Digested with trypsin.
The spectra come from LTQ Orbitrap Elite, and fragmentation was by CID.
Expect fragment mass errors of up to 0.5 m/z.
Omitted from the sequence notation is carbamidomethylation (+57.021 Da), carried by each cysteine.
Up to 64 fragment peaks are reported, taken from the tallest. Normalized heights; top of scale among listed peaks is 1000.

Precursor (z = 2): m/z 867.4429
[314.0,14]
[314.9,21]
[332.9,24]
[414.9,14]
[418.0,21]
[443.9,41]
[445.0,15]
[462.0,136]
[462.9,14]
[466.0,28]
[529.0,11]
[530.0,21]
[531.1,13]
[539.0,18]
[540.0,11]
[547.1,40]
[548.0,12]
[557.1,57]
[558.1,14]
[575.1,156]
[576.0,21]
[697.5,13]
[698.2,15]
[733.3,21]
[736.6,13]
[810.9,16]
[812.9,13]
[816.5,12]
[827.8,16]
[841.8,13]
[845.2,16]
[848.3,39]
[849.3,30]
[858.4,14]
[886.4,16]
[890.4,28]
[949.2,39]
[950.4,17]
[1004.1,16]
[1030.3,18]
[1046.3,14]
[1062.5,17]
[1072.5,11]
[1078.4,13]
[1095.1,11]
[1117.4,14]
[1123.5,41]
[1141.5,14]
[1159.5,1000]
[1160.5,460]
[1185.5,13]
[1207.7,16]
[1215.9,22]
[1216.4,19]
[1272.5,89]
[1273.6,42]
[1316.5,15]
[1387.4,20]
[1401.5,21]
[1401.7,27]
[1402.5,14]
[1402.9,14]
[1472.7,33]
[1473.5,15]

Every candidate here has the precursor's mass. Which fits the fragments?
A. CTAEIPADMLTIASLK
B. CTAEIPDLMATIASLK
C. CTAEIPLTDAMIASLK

C fits best.

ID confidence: firm
Peak identities:
418.0  y4
733.3  y7 +AMI
848.3  y8 +D
949.2  y9 +T
1159.5  y11 +PL
1272.5  y12 +I
1401.7  y13 +E
1472.7  y14 +A
332.9  b3 +CTA
462.0  b4 +E
575.1  b5 +I
466.0  y9-H2O++
314.9  b3-H2O
443.9  b4-H2O
557.1  b5-H2O
547.1  a5
445.0  b4-H2O isotope
462.9  b4 isotope
558.1  b5-H2O isotope
576.0  b5 isotope
950.4  y9 isotope
1160.5  y11 isotope
1273.6  y12 isotope
1402.5  y13 isotope
1473.5  y14 isotope